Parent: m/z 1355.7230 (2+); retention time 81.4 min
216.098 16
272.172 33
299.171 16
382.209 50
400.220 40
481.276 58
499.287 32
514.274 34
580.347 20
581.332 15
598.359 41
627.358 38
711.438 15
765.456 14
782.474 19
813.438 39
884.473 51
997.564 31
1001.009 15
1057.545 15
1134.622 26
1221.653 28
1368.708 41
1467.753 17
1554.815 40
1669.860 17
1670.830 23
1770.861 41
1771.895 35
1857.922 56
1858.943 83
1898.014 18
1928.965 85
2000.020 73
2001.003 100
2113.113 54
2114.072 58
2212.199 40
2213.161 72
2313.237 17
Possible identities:
  AINTVVLAASTDSVFSHLAWINQPR	0.99
Molecular formula: C122H192N34O36
Theoretical neutral mass: 2709.4238 Da
Intensity explained: 66%
Backbone bonds with an ion: 18 of 24
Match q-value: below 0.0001
Observed mass: 2709.431 Da
Peak labels:
mz,ion
216.098,internal-NT
272.172,y2
299.171,b3
382.209,b4-H2O
400.220,b4
481.276,b5-H2O
499.287,b5
514.274,y4
580.347,b6-H2O
581.332,b6-NH3
598.359,b6
627.358,y5
711.438,b7
765.456,b8-NH3
782.474,b8
813.438,y6
884.473,y7
997.564,y8
1134.622,y9
1221.653,y10
1368.708,y11
1554.815,y13
1669.860,y14
1857.922,y16
1898.014,b19
1928.965,y17
2000.020,y18
2113.113,y19

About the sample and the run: The runs appear to be proteomic (1 µg total) injections of what may be sand samples, possibly extracted with acetic acid. They fall into two groups (e1 and e2) with three runs each. For digestion, trypsin was used. Fragmentation was carried out by HCD.